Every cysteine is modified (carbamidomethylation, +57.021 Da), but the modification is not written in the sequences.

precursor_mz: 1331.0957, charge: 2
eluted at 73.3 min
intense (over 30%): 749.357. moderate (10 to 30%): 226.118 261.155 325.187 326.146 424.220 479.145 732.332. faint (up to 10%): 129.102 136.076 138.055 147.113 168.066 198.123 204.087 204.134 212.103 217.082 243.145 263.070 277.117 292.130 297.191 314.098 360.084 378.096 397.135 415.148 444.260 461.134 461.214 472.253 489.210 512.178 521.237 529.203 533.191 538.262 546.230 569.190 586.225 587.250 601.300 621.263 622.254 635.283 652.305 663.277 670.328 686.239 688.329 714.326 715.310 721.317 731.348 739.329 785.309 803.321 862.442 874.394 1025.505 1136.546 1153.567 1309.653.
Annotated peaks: y(1)-18 129.10; immonium Y 136.08; y(1) 147.11; int PQ-28 198.12; y(2) 204.13; int PN 212.10; int DT 217.08; int PQ 226.12; y(3)-18 243.15; y(3) 261.16; b(2) 263.07; int FE 277.12; int QY 292.13; b(3)-64 314.10; int PQV 325.19; int PNN 326.15; b(3)-18 360.08; b(3) 378.10; b(4)-64 415.15; y(4) 424.22; b(4)-18 461.13; int PQVF 472.25; b(4) 479.15; int PNNY 489.21; y(5)-17 521.24; y(5) 538.26; int PNNYG 546.23; int PQVFE 601.30; y(6)-17 635.28; y(6) 652.31; b(6)-18 686.24; int PQVFES 688.33; y(7)-17 732.33; b(7)-64 739.33; y(7) 749.36; b(7)-18 785.31; b(7) 803.32; y(8) 862.44; y(9) 1025.51; y(10)-17 1136.55; y(10) 1153.57; y(12) 1309.65
Ranking:
1. M(+15.99)DDTPQVFESADGVQYIPNNYGGK (very high)
Formula: C115H169N29O42S
Cleavages seen: 15 of 23
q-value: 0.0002
From protein: peptidoglycan glycosyltransferase (TDE_1741, Q73LX1)
Location: 476-499
Protein's organism: Treponema denticola
Precursor neutral mass: 2660.177 Da

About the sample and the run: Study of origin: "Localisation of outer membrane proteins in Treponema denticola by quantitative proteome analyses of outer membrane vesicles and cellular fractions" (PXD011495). The analysed material came from Treponema denticola ATCC 35405. Sample conditions: strain: ATCC 35405. Digestion of the proteins employed trypsin. Acquired on Q Exactive.